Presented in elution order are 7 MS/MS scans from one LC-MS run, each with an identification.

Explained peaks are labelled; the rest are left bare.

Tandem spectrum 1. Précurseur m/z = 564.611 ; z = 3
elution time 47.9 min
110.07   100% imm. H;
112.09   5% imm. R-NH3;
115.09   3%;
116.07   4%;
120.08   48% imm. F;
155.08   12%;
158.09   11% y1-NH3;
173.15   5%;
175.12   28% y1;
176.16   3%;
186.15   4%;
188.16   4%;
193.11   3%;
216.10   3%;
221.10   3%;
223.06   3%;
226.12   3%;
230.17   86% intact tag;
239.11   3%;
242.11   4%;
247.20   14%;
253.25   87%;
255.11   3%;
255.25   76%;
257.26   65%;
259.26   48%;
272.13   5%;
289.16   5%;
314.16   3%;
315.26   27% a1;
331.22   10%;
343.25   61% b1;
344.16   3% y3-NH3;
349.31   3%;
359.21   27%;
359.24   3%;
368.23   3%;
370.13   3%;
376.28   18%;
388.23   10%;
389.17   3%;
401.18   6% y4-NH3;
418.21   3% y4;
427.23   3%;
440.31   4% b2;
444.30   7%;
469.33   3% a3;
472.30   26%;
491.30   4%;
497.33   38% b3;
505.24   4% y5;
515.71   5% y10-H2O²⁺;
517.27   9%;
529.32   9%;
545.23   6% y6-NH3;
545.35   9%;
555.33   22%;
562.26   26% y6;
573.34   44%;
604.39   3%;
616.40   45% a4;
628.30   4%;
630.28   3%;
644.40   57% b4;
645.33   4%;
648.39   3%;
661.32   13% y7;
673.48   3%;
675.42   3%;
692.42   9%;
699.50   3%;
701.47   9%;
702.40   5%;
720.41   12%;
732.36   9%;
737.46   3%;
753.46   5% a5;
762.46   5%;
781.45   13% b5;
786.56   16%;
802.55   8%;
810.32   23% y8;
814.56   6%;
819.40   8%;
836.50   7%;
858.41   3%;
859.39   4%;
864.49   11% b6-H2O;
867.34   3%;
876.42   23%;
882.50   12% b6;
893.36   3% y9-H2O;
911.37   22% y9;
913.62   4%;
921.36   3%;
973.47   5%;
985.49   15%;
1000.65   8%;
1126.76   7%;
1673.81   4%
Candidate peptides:
- [+229.1629]-LPGFHTC[+45.9877]VGSGGER: 0.90
Precursor neutral mass: 1690.811 Da
Apparently also in the isolation window: (+229.16)-ELTFPGSSQEVNR [z=3] - y2 = 289.16, y3 = 388.23, b2 = 472.30, y4 = 517.27, b3 = 573.34, y5 = 645.33, b4 = 720.41, y6 = 732.36, y7 = 819.40, y8 = 876.42, y9 = 973.47

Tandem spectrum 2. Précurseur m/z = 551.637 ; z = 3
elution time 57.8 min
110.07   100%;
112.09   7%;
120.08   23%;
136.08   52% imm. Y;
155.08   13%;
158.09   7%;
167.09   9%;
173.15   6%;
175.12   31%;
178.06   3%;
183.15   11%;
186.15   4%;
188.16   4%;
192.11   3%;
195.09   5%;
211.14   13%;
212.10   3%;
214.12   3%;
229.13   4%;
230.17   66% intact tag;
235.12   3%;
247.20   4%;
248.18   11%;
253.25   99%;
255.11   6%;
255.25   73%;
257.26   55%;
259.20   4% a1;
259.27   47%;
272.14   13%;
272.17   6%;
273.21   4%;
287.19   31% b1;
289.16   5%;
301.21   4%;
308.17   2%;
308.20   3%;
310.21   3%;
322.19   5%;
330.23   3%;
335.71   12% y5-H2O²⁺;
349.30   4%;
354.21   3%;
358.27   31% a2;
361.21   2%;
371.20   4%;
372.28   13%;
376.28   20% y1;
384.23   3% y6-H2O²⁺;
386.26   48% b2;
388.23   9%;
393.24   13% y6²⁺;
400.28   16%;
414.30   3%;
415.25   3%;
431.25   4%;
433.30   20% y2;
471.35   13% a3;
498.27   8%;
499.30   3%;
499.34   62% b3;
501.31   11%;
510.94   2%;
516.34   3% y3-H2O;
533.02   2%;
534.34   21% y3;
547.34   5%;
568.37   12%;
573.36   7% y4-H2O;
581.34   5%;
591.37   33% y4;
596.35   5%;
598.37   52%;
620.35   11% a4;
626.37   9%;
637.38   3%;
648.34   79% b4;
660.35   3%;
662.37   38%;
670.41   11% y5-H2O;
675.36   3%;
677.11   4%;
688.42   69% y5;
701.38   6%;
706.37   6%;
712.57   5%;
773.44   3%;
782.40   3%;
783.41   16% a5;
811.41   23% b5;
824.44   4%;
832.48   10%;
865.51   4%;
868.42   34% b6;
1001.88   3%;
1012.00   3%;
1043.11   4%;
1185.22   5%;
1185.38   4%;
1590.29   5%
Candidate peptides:
- [+229.1629]-GVLC[+45.9877]YGPPGTGK[+229.1629]: 0.90
Precursor neutral mass: 1651.889 Da

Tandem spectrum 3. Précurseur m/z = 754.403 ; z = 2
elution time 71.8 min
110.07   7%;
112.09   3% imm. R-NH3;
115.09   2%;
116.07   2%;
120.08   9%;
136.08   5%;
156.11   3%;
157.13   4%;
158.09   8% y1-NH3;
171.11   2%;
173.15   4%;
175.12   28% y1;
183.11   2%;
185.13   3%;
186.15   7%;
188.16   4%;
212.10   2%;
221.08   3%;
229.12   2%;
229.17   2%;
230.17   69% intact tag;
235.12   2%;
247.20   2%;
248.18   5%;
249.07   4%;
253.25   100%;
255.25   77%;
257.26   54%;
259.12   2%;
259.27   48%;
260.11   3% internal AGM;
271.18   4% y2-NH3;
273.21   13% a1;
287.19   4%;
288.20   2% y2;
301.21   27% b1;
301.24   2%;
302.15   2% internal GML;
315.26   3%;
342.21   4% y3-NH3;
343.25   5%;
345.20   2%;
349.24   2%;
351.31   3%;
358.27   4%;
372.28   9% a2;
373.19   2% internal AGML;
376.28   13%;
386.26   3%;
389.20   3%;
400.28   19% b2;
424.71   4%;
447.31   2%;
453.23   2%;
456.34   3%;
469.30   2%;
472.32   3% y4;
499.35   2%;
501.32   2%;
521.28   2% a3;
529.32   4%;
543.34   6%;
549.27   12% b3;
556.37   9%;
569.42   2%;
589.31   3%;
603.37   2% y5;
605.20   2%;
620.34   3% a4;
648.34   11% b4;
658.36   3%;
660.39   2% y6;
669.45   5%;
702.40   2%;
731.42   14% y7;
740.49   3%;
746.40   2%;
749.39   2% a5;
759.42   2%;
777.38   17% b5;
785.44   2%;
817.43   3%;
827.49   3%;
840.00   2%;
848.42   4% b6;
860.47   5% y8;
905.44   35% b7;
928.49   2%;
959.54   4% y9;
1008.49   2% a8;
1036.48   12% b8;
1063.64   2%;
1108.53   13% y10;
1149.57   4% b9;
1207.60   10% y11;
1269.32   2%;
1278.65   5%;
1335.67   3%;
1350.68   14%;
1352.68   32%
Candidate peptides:
- [+229.1629]-AVC[+45.9877]VEAGMLALR: 0.90
Precursor neutral mass: 1506.791 Da

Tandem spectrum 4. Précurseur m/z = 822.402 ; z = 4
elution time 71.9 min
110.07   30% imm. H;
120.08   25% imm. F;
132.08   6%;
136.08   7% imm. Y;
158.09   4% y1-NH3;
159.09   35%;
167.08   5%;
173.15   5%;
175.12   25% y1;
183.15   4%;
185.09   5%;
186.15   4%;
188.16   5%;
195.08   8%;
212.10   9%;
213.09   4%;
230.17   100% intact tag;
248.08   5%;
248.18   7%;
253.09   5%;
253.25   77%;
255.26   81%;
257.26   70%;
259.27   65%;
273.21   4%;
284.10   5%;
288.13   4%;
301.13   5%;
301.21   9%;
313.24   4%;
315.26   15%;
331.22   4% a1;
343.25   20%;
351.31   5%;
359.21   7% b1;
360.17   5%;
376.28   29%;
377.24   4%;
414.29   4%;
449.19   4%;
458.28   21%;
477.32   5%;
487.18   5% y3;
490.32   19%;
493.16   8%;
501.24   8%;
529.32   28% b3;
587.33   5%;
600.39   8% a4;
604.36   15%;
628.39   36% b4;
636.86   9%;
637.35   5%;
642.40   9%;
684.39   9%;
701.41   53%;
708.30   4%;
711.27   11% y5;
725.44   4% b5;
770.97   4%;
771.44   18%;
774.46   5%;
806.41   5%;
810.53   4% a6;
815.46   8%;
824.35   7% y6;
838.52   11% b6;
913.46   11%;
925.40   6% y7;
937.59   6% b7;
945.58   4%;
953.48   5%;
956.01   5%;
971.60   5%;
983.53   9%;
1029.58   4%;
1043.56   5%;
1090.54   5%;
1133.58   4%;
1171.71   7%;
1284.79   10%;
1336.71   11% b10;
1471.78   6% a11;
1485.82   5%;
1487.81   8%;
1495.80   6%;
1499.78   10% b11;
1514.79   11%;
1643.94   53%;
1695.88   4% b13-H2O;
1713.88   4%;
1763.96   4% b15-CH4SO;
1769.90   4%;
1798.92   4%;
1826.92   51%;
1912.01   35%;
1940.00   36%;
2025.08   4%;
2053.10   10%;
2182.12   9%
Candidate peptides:
- [+229.1629]-ELGVPIVM[+15.9949]HDYLTGGFTANTTLSHYC[+45.9877]R: 0.90
Precursor neutral mass: 3285.579 Da
Apparently also in the isolation window: (+229.16)-LDALEPDNRIESEGGLIETWNPNNK(+229.16) [z=4] - y1 = 376.28, b2 = 458.28, y2 = 490.32, y3 = 604.36, b4 = 642.40, y4 = 701.41, b5 = 771.44, y5 = 815.46, b7 = 983.53, b11 = 1495.80

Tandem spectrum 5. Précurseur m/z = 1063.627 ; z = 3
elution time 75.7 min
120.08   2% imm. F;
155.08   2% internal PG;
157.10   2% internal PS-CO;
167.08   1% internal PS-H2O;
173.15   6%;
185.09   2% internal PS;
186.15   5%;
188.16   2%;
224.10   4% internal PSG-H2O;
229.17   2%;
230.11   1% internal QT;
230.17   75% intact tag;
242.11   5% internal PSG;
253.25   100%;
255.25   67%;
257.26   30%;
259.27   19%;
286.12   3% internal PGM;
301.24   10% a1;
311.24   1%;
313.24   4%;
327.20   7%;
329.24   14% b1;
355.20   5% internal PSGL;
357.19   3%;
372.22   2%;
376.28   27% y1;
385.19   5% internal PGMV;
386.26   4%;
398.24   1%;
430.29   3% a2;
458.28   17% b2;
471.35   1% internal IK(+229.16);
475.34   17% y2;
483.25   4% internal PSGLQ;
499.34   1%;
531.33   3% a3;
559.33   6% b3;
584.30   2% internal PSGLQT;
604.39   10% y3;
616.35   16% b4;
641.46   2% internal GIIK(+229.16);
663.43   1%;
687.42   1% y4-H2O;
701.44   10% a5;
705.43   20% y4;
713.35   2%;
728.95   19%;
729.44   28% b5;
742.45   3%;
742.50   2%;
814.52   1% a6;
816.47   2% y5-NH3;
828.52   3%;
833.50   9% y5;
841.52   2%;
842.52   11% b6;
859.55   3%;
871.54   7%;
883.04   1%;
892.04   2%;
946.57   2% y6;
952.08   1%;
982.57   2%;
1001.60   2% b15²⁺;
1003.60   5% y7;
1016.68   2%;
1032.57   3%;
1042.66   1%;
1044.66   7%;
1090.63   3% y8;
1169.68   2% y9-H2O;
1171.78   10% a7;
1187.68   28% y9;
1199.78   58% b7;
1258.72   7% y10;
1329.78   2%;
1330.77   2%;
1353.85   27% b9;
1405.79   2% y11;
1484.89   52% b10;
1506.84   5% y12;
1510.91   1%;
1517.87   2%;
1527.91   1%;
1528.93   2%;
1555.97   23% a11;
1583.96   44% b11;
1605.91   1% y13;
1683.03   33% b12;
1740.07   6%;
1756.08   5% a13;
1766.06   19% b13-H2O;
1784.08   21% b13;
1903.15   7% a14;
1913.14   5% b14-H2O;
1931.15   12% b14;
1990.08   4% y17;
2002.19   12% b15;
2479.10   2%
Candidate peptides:
- (+229.16)-VETGIIK(+229.16)PGMVVTFAPSGLQTEVK(+229.16): 0.99
PTMs: a TMT 6/10/11-plex tag on the N-terminus, a TMT 6/10/11-plex tag on K7 and a TMT 6/10/11-plex tag on K24
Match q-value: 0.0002
Precursor neutral mass: 3187.859 Da
Residues the ladder does not order: P8-G9

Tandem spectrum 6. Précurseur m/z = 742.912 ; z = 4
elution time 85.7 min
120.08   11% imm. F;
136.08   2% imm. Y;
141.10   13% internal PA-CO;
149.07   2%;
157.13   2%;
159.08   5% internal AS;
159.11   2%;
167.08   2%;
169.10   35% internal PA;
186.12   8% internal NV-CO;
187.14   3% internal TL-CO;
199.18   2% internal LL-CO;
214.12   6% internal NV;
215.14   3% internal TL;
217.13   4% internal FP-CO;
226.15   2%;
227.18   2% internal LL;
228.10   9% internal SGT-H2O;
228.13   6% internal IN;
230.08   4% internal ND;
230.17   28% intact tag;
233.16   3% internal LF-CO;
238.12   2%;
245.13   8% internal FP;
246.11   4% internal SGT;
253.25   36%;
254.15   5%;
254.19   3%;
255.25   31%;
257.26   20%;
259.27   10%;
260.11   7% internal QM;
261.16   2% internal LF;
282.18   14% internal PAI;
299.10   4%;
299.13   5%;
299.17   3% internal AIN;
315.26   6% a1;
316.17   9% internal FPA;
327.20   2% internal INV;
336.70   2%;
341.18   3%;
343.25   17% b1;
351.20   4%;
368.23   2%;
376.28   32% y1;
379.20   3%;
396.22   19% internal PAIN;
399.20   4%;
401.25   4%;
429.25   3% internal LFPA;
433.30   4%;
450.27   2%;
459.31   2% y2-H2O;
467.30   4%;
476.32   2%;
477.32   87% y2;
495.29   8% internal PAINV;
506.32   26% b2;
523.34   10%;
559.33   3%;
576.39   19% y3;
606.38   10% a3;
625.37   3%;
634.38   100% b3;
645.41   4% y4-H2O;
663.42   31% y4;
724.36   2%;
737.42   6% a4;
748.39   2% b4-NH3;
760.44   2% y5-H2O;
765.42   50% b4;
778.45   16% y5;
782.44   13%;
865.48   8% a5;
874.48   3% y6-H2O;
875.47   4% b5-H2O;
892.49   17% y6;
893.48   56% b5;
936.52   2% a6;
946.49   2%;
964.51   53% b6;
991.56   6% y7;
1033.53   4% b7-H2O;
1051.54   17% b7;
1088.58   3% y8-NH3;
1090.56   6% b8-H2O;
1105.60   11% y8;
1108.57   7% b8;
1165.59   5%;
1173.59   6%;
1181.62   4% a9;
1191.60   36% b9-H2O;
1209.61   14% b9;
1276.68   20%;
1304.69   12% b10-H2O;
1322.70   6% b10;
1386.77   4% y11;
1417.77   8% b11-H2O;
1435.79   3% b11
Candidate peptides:
- (+229.16)-LYQMQASGTLLFPAINVNDSVTK(+229.16): 0.99
PTMs: a TMT 6/10/11-plex tag on the N-terminus and a TMT 6/10/11-plex tag on K23
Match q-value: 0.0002
Precursor neutral mass: 2967.619 Da
Residues the ladder does not order: P13-I15

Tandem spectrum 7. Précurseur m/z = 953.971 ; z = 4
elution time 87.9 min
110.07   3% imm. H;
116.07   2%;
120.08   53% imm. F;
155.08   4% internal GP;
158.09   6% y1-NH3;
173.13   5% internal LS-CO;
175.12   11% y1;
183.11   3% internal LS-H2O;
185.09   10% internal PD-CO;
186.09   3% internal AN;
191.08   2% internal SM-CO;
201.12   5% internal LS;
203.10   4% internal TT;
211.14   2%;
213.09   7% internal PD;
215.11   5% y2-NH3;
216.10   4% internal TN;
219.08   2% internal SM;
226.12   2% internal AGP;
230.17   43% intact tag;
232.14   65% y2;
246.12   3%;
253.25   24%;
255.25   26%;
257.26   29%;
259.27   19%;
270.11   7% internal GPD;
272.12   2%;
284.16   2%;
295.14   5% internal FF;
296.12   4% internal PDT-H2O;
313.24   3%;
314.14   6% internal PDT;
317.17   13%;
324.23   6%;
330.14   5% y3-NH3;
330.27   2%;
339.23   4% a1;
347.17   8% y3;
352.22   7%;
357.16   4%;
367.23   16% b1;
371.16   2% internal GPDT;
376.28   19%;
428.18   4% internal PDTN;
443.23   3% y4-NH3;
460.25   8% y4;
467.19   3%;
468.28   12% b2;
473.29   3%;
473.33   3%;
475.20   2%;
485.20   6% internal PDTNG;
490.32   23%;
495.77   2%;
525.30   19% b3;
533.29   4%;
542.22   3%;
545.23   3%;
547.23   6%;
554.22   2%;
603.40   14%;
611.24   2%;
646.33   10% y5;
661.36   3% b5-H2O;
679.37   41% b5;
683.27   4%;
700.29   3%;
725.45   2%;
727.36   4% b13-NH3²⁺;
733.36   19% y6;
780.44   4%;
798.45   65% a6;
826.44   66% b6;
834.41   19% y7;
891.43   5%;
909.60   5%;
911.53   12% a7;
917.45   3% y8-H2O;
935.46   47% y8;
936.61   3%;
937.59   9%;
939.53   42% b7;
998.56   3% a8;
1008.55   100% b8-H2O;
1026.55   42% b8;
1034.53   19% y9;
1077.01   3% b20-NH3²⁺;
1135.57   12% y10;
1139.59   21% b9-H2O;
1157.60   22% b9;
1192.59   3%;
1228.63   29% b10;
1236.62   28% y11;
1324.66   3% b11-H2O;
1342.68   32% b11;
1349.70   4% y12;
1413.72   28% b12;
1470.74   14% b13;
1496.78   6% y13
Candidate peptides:
- (+229.16)-HTGPGFLSMANAGPDTNGSQFFITTVTTSWLDGR: 0.99
PTMs: a TMT 6/10/11-plex tag on the N-terminus
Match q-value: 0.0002
Precursor neutral mass: 3811.855 Da
Residues the ladder does not order: P4-G5, P14-F21

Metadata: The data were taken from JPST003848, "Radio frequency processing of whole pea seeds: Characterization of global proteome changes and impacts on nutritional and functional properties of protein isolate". The sample material stems from Lathyrus oleraceus subsp. oleraceus. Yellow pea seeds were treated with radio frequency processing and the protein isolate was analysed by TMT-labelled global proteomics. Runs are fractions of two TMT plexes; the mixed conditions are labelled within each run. Recorded for this sample: material: seed protein isolate. Digestion was done with trypsin. The peptides were measured on Q Exactive.